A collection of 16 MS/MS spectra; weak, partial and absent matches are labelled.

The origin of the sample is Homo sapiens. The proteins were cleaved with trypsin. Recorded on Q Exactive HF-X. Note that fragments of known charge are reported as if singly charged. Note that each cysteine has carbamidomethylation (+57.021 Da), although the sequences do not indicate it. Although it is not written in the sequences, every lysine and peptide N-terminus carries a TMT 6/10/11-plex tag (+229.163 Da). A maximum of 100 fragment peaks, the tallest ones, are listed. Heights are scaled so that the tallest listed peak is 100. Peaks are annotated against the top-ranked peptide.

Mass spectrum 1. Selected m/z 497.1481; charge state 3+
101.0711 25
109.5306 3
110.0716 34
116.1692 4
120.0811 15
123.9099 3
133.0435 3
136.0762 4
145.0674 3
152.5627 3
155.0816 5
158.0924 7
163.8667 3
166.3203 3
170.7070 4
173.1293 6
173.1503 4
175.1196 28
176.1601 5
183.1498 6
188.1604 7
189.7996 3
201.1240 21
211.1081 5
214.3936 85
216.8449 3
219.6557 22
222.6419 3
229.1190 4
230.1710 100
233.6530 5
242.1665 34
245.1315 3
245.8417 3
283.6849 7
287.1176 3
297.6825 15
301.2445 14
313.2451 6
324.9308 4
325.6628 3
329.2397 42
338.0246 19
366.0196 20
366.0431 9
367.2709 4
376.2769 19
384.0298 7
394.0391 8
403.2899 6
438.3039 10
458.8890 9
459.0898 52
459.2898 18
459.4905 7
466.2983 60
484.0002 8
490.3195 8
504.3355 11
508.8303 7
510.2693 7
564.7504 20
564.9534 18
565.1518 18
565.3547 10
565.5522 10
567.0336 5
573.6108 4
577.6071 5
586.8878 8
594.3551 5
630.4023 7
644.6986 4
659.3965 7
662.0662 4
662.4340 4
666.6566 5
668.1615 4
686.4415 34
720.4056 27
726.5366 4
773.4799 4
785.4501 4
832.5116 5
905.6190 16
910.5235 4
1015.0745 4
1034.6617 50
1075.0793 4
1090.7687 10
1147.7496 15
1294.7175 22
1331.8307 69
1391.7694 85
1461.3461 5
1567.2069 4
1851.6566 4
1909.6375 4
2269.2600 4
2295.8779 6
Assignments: none made
Sequence: not identified

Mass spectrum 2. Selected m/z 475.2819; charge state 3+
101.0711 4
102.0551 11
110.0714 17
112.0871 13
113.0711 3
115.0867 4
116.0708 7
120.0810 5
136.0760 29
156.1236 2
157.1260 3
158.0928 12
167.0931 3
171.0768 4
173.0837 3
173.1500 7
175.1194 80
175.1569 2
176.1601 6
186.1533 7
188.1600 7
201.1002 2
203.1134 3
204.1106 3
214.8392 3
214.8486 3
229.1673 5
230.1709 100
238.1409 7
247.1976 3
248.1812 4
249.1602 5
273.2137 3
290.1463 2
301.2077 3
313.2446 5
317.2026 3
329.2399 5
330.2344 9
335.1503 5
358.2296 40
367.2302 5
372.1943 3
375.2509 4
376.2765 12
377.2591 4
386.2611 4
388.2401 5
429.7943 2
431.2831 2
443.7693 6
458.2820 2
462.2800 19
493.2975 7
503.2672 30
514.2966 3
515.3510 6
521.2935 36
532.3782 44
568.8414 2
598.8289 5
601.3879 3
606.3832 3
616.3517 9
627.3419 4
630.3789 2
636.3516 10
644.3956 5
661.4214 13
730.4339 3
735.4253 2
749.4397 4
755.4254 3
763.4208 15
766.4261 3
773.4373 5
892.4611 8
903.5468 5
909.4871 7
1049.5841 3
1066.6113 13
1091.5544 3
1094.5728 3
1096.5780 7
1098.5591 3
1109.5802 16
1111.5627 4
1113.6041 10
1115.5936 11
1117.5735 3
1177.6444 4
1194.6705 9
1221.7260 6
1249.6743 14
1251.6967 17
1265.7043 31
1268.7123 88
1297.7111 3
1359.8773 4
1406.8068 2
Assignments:
| m/z | ion |
|---|---|
| 175.1194 | y1 |
| 532.3782 | y2 |
| 661.4214 | y3 |
| 903.5468 | y5 |
| 1066.6113 | y6 |
| 358.2296 | b1 |
| 521.2935 | b2 |
| 763.4208 | b4 |
| 892.4611 | b5 |
| 158.0928 | y1-17 |
| 515.3510 | y2-17 |
| 644.3956 | y3-17 |
| 773.4373 | y4-17 |
| 443.7693 | y5-17(2+) |
| 1049.5841 | y6-17 |
| 330.2344 | a1 |
| 493.2975 | a2 |
| 606.3832 | a3 |
| 735.4253 | a4 |
| 616.3517 | internal-EEK |
| 101.0711 | immonium Q |
| 102.0551 | immonium E |
| 112.0871 | immonium R-17 |
| 136.0760 | immonium Y |
| 230.1709 | tag ion |
Sequence: QYLEEKR (confidence 0.75); alternatively anything else (confidence 0.25)

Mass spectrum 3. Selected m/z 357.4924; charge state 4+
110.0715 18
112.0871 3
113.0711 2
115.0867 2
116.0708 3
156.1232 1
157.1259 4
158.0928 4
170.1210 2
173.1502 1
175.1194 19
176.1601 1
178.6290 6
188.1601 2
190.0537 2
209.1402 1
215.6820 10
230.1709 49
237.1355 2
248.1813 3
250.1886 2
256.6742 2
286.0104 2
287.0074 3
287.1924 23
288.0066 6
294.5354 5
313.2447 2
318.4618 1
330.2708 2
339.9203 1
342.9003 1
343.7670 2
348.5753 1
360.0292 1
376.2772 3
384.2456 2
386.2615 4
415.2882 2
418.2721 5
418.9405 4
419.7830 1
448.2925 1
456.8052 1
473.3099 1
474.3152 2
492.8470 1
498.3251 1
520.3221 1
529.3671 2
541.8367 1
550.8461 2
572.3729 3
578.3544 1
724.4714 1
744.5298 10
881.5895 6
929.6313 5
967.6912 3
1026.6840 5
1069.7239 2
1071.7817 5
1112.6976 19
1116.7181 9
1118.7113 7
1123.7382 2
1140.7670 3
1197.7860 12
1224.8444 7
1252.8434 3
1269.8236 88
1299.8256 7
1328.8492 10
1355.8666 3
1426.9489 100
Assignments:
| m/z | ion |
|---|---|
| 175.1194 | y1 |
| 348.5753 | y5(3+) |
| 1140.7670 | y6 |
| 287.1924 | b1 |
| 384.2456 | b2 |
| 419.7830 | b4(2+) |
| 448.2925 | b5(2+) |
| 1252.8434 | b6 |
| 158.0928 | y1-17 |
| 572.3729 | y3-17 |
| 929.6313 | y4-17 |
| 1026.6840 | y5-17 |
| 1123.7382 | y6-17 |
| 1224.8444 | a6 |
| 1426.9489 | precursor |
| 112.0871 | immonium R-17 |
| 230.1709 | tag ion |
Sequence: GPPKGKR (confidence 0.80); alternatively anything else (confidence 0.20)

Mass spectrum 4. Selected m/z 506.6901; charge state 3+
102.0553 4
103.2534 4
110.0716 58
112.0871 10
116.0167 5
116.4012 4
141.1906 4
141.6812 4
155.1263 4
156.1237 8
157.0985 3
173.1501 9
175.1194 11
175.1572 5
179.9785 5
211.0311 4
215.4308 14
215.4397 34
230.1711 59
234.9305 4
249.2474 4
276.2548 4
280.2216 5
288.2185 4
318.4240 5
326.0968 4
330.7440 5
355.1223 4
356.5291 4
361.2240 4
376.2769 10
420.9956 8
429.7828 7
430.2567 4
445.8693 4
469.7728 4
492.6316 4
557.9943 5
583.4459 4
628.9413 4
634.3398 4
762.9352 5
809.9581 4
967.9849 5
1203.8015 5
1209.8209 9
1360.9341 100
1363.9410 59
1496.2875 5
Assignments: none made
Sequence: unidentified

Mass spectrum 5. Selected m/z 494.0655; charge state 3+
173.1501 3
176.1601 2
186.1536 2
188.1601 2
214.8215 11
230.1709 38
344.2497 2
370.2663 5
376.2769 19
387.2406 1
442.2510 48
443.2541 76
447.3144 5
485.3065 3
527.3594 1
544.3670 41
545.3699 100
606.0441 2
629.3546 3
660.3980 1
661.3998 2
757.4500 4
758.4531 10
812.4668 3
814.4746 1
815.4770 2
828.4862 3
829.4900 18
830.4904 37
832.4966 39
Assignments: none made
Sequence: unidentified

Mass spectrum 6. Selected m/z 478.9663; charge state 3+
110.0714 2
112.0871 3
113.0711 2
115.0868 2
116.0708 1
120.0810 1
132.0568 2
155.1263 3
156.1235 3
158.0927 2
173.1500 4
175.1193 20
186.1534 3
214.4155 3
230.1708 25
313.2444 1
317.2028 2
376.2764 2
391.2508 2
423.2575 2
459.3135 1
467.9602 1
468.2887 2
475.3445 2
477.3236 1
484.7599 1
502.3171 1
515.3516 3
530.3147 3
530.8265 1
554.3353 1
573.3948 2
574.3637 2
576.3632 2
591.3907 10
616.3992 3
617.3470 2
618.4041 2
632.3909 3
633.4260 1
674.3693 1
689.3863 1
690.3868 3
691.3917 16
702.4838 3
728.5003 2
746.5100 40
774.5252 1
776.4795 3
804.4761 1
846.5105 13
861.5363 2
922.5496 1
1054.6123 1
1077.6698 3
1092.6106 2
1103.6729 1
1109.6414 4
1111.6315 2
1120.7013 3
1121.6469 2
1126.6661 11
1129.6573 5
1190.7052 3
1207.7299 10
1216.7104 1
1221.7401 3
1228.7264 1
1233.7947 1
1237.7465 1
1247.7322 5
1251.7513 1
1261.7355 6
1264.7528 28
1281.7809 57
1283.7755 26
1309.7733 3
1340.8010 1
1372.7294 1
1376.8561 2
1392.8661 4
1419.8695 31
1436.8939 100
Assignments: none made
Sequence: no confident match

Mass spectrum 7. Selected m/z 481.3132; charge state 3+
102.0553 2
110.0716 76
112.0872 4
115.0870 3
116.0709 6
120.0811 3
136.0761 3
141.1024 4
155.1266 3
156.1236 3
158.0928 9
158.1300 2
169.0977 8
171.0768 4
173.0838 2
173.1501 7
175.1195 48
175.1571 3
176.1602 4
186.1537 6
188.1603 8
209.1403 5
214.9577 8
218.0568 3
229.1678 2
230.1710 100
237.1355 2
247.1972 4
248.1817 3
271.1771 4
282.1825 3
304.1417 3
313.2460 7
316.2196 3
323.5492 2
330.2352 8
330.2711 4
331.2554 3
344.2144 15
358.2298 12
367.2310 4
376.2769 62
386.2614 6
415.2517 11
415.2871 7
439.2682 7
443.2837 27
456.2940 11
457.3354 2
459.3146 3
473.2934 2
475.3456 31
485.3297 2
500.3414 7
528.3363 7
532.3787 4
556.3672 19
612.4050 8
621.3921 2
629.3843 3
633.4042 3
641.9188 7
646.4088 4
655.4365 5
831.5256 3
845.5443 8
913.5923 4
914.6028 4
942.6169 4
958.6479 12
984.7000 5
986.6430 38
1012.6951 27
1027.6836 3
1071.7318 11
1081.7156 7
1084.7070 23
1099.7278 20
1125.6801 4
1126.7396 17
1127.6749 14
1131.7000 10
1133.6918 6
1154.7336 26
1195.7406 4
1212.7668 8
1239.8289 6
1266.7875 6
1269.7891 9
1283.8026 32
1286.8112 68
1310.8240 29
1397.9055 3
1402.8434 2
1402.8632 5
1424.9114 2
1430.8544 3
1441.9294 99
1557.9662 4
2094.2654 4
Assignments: none made
Sequence: unknown

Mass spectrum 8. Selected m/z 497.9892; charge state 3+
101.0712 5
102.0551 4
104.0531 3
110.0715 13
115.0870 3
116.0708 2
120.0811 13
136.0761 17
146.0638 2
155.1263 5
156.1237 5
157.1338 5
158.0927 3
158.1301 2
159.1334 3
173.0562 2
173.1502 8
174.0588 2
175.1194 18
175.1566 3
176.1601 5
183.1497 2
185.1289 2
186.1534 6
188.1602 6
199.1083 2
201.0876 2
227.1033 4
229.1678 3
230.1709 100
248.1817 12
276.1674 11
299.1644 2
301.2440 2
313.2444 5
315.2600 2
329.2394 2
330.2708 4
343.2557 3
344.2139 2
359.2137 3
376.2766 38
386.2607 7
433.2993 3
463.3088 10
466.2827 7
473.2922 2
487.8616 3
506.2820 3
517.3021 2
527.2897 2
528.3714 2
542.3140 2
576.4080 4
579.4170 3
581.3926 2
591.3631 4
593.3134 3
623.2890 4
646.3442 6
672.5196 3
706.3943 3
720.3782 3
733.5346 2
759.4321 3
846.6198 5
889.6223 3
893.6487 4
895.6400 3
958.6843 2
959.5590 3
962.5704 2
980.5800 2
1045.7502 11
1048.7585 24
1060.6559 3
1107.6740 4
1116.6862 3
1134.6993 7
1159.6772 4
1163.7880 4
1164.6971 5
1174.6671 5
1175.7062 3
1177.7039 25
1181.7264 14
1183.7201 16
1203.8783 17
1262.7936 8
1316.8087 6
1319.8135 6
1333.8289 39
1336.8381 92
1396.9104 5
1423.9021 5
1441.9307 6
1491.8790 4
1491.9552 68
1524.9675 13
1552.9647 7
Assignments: none made
Sequence: not identified

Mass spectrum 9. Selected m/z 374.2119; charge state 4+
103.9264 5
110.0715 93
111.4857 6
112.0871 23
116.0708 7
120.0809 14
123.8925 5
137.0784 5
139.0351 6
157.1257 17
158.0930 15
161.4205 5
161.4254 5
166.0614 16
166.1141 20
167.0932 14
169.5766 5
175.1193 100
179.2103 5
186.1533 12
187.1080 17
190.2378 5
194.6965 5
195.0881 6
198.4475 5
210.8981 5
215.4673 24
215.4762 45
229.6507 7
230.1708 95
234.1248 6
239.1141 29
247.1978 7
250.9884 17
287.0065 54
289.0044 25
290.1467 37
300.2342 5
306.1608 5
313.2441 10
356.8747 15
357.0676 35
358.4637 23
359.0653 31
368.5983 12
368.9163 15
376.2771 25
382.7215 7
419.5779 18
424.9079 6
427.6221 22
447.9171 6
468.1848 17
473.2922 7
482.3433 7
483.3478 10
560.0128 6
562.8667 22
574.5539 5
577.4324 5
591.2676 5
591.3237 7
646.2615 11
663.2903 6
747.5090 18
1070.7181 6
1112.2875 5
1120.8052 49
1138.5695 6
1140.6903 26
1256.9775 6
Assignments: none made
Sequence: none found

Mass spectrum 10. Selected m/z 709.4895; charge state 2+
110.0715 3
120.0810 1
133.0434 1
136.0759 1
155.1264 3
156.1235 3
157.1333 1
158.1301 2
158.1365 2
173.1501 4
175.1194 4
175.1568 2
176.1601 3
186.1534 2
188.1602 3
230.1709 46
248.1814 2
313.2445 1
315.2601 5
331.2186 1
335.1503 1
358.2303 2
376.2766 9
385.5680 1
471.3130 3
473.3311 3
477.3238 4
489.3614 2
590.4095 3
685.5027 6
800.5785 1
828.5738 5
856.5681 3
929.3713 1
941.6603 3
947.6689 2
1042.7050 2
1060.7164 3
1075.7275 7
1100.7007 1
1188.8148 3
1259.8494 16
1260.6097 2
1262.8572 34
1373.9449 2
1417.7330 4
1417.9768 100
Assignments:
| m/z | ion |
|---|---|
| 376.2766 | y1 |
| 477.3238 | y2 |
| 590.4095 | y3 |
| 828.5738 | b4 |
| 941.6603 | b5 |
| 1042.7050 | b6 |
| 800.5785 | a4 |
| 1417.9768 | precursor |
| 230.1709 | tag ion |
Sequence: KIAGLTK (confidence 0.25); alternatively anything else (confidence 0.75)

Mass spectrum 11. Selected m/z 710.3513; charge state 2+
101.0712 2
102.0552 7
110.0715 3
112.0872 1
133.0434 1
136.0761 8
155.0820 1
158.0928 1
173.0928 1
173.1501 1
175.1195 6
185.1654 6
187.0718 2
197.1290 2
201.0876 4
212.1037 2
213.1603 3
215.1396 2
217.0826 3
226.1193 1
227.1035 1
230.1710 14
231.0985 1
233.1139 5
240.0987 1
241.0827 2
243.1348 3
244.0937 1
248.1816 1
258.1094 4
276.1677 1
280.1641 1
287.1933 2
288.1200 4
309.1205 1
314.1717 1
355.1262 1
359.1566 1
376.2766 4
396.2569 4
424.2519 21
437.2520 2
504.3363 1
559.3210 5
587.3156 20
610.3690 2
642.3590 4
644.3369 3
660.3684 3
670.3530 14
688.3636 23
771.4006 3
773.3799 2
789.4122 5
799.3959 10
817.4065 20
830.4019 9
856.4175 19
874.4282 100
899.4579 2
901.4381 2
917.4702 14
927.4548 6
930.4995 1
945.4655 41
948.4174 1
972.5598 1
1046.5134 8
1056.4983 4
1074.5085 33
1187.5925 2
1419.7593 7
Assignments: none made
Sequence: unidentified

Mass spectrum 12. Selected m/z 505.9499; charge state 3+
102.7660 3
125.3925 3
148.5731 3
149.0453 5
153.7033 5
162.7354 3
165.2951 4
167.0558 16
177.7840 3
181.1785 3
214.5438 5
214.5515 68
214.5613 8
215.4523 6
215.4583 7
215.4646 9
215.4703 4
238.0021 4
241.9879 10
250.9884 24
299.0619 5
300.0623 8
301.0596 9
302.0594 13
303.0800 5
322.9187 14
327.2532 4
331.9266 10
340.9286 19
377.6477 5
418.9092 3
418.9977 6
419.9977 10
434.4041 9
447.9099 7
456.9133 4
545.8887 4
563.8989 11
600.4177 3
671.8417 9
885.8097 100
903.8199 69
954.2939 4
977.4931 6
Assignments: none made
Sequence: no reliable match

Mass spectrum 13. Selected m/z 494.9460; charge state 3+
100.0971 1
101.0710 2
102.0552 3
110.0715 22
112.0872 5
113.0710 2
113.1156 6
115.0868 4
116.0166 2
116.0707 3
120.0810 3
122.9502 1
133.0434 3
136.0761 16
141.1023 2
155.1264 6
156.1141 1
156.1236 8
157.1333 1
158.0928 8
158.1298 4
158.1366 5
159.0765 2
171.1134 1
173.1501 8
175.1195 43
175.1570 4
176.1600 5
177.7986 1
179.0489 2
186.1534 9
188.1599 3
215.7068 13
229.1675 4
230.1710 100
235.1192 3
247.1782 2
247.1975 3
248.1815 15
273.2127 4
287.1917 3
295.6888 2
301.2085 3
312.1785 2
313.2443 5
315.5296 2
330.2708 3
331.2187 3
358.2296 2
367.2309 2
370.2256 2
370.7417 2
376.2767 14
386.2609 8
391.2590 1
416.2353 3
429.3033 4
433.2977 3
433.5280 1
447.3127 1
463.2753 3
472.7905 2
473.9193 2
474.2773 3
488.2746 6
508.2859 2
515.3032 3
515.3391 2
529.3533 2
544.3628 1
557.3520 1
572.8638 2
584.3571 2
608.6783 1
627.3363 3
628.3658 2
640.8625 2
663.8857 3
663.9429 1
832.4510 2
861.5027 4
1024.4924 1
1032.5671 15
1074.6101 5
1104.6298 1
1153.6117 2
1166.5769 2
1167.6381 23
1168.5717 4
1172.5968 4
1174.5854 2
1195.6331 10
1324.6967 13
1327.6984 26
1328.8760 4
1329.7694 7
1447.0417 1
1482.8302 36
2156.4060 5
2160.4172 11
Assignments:
| m/z | ion |
|---|---|
| 175.1195 | y1 |
| 508.2859 | y4 |
| 287.1917 | b1 |
| 861.5027 | b4 |
| 488.2746 | b5(2+) |
| 1032.5671 | b6 |
| 1195.6331 | b7 |
| 158.0928 | y1-17 |
| 1167.6381 | a7 |
| 1482.8302 | precursor |
| 112.0872 | immonium R-17 |
| 133.0434 | immonium C(cam) |
| 136.0761 | immonium Y |
| 230.1710 | tag ion |
Sequence: GGCKNGYLR (confidence 0.75); alternatively anything else (confidence 0.25)

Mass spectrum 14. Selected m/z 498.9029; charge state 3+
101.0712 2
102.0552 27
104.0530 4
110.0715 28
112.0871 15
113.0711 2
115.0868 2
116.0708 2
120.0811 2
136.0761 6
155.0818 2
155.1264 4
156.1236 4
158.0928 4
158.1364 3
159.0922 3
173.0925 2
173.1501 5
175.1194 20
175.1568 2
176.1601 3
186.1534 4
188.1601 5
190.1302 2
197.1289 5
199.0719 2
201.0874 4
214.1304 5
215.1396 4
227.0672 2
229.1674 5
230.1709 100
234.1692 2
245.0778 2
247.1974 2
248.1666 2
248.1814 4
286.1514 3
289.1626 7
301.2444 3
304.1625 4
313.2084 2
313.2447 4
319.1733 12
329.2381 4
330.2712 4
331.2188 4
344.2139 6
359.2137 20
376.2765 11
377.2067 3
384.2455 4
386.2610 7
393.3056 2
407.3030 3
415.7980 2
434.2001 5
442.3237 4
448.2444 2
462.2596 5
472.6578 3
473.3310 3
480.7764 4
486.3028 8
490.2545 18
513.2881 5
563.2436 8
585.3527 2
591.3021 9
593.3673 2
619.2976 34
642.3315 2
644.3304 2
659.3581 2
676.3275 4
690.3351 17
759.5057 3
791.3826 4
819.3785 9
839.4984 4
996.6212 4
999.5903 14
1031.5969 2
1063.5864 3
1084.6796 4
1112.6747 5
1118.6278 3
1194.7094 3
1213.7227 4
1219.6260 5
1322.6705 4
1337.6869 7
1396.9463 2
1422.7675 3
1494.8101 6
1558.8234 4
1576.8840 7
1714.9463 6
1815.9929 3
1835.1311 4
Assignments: none made
Sequence: unassigned

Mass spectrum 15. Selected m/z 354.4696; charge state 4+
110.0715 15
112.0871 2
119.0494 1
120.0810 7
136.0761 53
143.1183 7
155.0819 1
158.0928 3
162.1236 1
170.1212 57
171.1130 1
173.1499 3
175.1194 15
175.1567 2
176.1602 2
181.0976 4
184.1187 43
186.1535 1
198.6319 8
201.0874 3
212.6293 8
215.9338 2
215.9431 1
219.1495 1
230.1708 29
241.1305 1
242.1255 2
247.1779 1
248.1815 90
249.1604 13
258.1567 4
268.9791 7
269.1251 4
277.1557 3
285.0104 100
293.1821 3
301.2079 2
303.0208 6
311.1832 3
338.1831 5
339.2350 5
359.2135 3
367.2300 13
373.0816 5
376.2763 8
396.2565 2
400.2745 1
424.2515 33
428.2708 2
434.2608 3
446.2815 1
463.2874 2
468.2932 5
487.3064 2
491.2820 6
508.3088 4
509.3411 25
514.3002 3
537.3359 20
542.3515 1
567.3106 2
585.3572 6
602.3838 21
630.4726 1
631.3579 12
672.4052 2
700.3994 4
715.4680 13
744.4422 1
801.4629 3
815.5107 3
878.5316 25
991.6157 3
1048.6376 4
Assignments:
| m/z | ion |
|---|---|
| 175.1194 | y1 |
| 428.2708 | y3 |
| 258.1567 | y4(2+) |
| 878.5316 | y7 |
| 991.6157 | y8 |
| 424.2515 | b2 |
| 212.6293 | b2(2+) |
| 537.3359 | b3 |
| 158.0928 | y1-17 |
| 487.3064 | y8-18(2+) |
| 396.2565 | a2 |
| 509.3411 | a3 |
| 338.1831 | internal-IHS |
| 110.0715 | immonium H |
| 112.0871 | immonium R-17 |
| 230.1708 | tag ion |
Sequence: GHLLIHSRPR (confidence 0.25); alternatively anything else (confidence 0.75)

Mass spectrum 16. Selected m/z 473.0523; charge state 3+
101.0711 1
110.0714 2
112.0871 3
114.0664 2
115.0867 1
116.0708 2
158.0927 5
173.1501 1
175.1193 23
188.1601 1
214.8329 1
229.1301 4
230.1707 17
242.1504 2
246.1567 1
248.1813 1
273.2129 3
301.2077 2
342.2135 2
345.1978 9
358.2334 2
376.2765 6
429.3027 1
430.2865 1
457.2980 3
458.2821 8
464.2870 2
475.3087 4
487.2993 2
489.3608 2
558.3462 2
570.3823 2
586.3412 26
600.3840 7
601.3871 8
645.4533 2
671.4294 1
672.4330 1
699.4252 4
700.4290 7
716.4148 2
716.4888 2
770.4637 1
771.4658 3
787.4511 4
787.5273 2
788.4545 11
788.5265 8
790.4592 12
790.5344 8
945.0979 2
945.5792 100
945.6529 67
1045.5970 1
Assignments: none made
Sequence: no reliable match